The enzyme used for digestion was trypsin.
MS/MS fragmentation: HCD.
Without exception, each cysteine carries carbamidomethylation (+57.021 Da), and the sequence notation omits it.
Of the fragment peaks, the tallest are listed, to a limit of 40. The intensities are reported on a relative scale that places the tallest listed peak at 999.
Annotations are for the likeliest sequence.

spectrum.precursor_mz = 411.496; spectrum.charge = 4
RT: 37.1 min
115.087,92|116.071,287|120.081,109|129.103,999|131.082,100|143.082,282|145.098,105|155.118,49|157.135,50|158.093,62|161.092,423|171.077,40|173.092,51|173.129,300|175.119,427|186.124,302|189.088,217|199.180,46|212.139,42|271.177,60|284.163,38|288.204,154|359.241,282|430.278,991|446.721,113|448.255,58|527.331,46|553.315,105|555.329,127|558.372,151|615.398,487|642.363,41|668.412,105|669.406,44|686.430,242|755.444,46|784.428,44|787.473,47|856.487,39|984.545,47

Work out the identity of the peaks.
175.119 -> y1 +R | 288.204 -> y2 +L | 359.241 -> y3 +A | 430.278 -> y4 +A | 558.372 -> y5 +K | 615.398 -> y6 +G | 686.430 -> y7 +A | 787.473 -> y8 +T | 189.088 -> b2 +TS | 856.487 -> b8 | 158.093 -> y1-NH3 | 271.177 -> y2-NH3 | 669.406 -> y7-NH3 | 171.077 -> b2-H2O | 284.163 -> b3-H2O | 161.092 -> a2 | 115.087 -> int(AA-CO) | 143.082 -> int(AA) | 145.098 -> int(TA-CO) | 173.092 -> int(TA) | 186.124 -> int(GK)

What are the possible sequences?
TSILRDGITAGKAALR
Assignment confidence: confident

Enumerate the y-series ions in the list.
y1, y2, y3, y4, y5, y6, y7 and y8.

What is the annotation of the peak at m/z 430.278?
m/z 430.278 is identified as y4, representing the last 4 residues (AALR), charge 1+.

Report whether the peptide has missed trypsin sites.
2 found, after R5 and K12.